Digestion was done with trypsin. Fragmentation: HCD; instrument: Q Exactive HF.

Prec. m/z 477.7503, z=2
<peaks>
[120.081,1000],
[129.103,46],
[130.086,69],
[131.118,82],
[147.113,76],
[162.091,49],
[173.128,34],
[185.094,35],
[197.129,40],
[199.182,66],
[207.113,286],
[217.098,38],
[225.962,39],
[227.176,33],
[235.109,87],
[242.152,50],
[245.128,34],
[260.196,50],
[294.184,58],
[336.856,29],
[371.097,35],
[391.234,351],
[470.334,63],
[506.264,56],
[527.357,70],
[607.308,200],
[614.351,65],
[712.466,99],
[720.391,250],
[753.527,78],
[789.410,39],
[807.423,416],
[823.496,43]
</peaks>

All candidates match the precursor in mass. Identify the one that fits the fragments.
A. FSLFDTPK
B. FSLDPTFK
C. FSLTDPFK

It's C: FSLTDPFK. Matched b and y ions by option: 5 for A, 6 for B and 8 for C.

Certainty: 99%
Ions assigned:
immonium F 120.081
y1-H2O 129.103
y1-NH3 130.086
y1 147.113
a2 207.113
b2-H2O 217.098
b2 235.109
internal-PF 245.128
y2 294.184
y3 391.234
y4 506.264
y5 607.308
y6 720.391
y7-H2O 789.410
y7 807.423